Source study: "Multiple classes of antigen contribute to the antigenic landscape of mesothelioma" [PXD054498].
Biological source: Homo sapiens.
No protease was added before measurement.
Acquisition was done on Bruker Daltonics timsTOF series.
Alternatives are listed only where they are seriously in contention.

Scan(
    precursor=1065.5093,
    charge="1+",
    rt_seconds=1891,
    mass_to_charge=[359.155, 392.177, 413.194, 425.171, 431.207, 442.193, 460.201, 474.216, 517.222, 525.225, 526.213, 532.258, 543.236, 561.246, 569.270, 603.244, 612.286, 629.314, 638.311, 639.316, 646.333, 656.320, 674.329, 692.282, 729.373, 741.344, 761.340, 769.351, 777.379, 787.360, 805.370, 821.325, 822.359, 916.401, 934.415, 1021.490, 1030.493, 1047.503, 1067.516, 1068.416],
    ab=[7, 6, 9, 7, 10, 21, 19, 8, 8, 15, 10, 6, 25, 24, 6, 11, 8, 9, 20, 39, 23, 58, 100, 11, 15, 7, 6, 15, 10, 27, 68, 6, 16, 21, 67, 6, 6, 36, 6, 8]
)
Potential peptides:
1) DKDTTIMEL: confident, 99%
PTMs: none | Elemental formula: C44H76N10O18S | Monoisotopic mass: 1064.5060 Da | Error: -3.7 ppm | Intensity explained: 67% | Bond coverage: 6 of 8 | Protein match: Transcriptional regulator ATRX (ATRX, P46100) | Location: 896-904 | Organism: Homo sapiens | Neutral mass: 1064.502 Da | Order not fixed by the main ion series: D1-D3
Peaks accounted for:
359.155  b3
392.177  y3
431.207  internal DTTI
442.193  b4-18
460.201  b4
543.236  b5-18
561.246  b5
646.333  a6
656.320  b6-18
674.329  b6
777.379  a7
787.360  b7-18
805.370  b7
916.401  b8-18
934.415  b8
1047.503  parent-18